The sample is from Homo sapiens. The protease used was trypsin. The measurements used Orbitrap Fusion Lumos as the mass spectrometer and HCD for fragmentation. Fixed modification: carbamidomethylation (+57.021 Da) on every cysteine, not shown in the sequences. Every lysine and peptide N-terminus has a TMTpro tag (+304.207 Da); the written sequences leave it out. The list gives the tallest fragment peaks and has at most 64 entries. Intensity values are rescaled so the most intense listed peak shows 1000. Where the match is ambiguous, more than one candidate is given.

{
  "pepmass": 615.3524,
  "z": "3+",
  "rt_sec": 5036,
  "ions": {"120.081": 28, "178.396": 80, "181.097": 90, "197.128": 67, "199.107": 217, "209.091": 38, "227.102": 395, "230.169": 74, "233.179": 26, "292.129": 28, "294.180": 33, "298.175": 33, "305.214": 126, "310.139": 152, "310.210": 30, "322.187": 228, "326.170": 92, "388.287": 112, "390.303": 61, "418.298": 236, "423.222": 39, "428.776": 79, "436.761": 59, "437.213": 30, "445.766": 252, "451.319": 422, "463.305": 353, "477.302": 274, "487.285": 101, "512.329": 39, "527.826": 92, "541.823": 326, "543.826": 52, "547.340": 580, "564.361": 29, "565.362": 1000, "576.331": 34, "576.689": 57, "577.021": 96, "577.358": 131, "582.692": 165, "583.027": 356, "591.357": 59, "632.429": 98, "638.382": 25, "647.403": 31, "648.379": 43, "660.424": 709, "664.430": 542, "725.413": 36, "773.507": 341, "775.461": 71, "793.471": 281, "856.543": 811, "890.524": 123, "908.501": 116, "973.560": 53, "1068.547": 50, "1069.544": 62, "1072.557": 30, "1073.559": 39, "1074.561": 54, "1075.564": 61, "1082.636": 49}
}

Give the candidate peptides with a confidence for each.
IEILT[Phospho]PEVNK
Certainty: 99%
Lower-ranked matches: none found

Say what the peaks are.
internal PE-CO 199.11
internal PE-H2O 209.09
internal PE 227.10
intact tag 305.21
internal PEV 326.17
a1 390.30
b1 418.30
y5-H2O 2+ 436.76
y5 2+ 445.77
y1 451.32
y6-H3PO4 2+ 487.29
y7-H3PO4 2+ 543.83
b2 547.34
y2 565.36
p-H3PO4 3+ 582.69
a3 632.43
y3-NH3 647.40
b3 660.42
y3 664.43
b4 773.51
y4-H2O 775.46
y4 793.47
b5-H3PO4 856.54
y5 890.52
y6-H3PO4 973.56
b7-H3PO4 1082.64

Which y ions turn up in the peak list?
y1, y2, y3, y4 and y5.